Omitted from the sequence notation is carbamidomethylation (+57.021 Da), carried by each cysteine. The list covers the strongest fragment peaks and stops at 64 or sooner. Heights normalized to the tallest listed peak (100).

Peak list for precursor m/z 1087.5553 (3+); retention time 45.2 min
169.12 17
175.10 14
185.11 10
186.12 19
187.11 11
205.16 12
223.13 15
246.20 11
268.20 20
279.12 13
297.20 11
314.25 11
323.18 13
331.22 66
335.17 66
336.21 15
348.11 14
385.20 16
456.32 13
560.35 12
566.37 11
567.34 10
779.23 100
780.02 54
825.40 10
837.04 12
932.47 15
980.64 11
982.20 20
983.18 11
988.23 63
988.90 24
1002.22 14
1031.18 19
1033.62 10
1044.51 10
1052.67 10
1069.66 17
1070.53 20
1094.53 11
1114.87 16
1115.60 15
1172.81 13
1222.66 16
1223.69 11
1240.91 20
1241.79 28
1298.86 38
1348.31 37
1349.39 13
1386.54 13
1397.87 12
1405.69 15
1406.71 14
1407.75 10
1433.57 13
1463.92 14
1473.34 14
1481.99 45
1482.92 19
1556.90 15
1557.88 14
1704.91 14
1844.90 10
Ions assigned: 175.10 -> y1, 335.17 -> y2, 1033.62 -> y9, 779.23 -> y14^2, 837.04 -> y15^2, 1172.81 -> y21^2, 1240.91 -> y22^2, 1298.86 -> y23^2, 1348.31 -> y24^2, 1433.57 -> y26^2, 1481.99 -> y27^2, 988.23 -> y27^3, 1031.18 -> y28^3, 566.37 -> b6, 1463.92 -> b28^2, 1114.87 -> b21^2 or y20^2
Top hit: LGKPAVVDHDNITVEDPN[+0.9840]RVGLNAATLDCR (50%); alternatively LGKPAVVDHDN[+0.9840]ITVEDPNRVGLNAATLDCR (10%); alternatively LGKPAVVDHDNITVEDPNRVGLN[+0.9840]AATLDCR (10%)
These differ only in where the modification sits.
Precursor neutral mass: 3259.644 Da

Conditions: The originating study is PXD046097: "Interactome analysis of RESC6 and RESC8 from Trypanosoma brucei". Organism: Trypanosoma brucei. The study asks how the organizer protein RESC14 shapes protein interactions within the RNA editing substrate binding complex in Trypanosoma brucei mitochondria. RESC6 and RESC8 were TurboID-tagged in a RESC14 RNAi background, biotinylated mitochondrial proteins were pulled down with streptavidin, and the parental 29-13 cells served as the negative control. Recorded for this sample: strain: procyclic form 29-13; material: mitochondrial extract; extract: streptavidin pulldown of biotinylated proteins; genotype: RESC8-TurboID, RESC14 RNAi. Digestion of the proteins employed trypsin. MS/MS on Orbitrap Fusion Lumos, fragmentation by HCD. Fragment tolerance: 0.5 m/z.